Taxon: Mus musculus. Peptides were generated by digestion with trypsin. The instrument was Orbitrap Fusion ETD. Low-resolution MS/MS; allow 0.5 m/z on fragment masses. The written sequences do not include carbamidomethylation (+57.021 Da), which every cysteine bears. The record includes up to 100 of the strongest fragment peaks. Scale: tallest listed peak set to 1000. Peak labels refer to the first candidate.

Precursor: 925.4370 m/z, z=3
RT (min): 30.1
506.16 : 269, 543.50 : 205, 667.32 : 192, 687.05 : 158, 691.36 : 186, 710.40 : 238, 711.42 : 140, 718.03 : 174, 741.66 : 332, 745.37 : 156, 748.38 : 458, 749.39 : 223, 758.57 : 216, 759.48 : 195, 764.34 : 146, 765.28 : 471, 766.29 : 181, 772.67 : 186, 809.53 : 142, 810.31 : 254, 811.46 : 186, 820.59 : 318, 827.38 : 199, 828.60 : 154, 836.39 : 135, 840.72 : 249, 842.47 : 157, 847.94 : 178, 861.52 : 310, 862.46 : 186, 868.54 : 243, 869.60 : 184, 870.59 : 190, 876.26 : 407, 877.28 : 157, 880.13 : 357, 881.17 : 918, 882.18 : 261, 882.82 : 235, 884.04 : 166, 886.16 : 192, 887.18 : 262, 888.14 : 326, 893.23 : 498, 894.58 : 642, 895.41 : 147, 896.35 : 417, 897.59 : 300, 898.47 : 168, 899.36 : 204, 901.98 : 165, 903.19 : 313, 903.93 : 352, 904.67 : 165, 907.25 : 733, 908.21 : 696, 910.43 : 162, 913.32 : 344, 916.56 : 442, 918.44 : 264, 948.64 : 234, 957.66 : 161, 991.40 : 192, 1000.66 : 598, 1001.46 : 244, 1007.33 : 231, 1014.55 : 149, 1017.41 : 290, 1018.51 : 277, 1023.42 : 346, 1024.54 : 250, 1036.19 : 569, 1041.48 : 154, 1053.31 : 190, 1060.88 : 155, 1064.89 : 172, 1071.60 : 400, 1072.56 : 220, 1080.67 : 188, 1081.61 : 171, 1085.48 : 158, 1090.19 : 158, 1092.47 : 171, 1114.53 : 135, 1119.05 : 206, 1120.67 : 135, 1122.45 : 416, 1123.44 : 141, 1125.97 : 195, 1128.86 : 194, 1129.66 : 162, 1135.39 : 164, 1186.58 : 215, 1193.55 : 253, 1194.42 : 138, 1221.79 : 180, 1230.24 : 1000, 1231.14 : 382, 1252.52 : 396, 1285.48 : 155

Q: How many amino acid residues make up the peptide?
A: Peptide length = 27 residues.

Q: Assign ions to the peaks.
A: {"506.16": "y_4", "691.36": "y_6", "748.38": "y_7", "861.52": "y_8", "918.44": "y_9", "1017.41": "y_10", "745.37": "y_15²⁺", "842.47": "y_17²⁺", "893.23": "y_18²⁺", "1000.66": "y_20²⁺", "1036.19": "y_21²⁺", "1186.58": "y_24²⁺", "1230.24": "y_25²⁺", "820.59": "y_25³⁺", "1285.48": "b_12", "765.28": "b_15²⁺", "1252.52": "b_25²⁺", "749.39": "y_7 13C"}

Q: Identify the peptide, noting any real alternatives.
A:
1. WESDDAASQTGHGVSTQVGLGGQPHPR, 0.99

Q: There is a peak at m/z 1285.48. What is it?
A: The annotation at m/z 1285.48 is b_12, which stands for the first 12 residues (WESDDAASQTGH), charge 1+.

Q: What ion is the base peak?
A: The signal at m/z 1230.24 is annotated y_25²⁺: the last 25 residues (SDDAASQTGHGVSTQVGLGGQPHPR), charge 2+.